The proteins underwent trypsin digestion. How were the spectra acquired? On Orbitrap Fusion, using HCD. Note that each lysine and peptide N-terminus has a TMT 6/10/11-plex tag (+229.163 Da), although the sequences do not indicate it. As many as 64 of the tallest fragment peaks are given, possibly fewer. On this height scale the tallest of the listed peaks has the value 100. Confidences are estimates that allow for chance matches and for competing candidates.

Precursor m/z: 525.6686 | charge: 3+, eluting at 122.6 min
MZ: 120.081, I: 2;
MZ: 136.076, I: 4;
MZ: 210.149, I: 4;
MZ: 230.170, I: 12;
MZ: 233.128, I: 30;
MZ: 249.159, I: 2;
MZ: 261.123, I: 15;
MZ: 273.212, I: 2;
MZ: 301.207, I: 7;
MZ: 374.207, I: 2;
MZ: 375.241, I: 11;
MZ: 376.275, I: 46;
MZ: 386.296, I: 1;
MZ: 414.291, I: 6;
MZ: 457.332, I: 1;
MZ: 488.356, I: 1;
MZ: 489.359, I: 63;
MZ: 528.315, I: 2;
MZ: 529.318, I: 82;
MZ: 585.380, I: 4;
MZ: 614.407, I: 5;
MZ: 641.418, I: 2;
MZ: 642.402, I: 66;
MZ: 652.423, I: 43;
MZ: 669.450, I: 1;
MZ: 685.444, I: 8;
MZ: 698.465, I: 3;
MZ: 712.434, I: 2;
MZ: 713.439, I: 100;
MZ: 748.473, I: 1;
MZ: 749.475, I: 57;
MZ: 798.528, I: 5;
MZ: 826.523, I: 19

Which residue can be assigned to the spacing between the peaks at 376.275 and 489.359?
The spacing comes out at 113.084. That corresponds to leucine or isoleucine (L/I), residue mass 113.084.

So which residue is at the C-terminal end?
Lysine, written K.

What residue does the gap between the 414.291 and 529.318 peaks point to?
Here the gap is 115.027, a match for aspartate (D) with its residue mass of 115.027.

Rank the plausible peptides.
1) ALDIALPYIK: 99%

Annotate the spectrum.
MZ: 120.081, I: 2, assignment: ?;
MZ: 136.076, I: 4, assignment: immonium Y;
MZ: 210.149, I: 4, assignment: ?;
MZ: 230.170, I: 12, assignment: intact tag;
MZ: 233.128, I: 30, assignment: int(PY-CO);
MZ: 249.159, I: 2, assignment: ?;
MZ: 261.123, I: 15, assignment: int(PY);
MZ: 273.212, I: 2, assignment: a(1);
MZ: 301.207, I: 7, assignment: b(1);
MZ: 374.207, I: 2, assignment: int(LPY);
MZ: 375.241, I: 11, assignment: y(4) 2+;
MZ: 376.275, I: 46, assignment: y(1);
MZ: 386.296, I: 1, assignment: a(2);
MZ: 414.291, I: 6, assignment: b(2);
MZ: 457.332, I: 1, assignment: ?;
MZ: 488.356, I: 1, assignment: ?;
MZ: 489.359, I: 63, assignment: y(2);
MZ: 528.315, I: 2, assignment: ?;
MZ: 529.318, I: 82, assignment: b(3);
MZ: 585.380, I: 4, assignment: ?;
MZ: 614.407, I: 5, assignment: a(4);
MZ: 641.418, I: 2, assignment: ?;
MZ: 642.402, I: 66, assignment: b(4);
MZ: 652.423, I: 43, assignment: y(3);
MZ: 669.450, I: 1, assignment: ?;
MZ: 685.444, I: 8, assignment: a(5);
MZ: 698.465, I: 3, assignment: ?;
MZ: 712.434, I: 2, assignment: ?;
MZ: 713.439, I: 100, assignment: b(5);
MZ: 748.473, I: 1, assignment: ?;
MZ: 749.475, I: 57, assignment: y(4);
MZ: 798.528, I: 5, assignment: a(6);
MZ: 826.523, I: 19, assignment: b(6)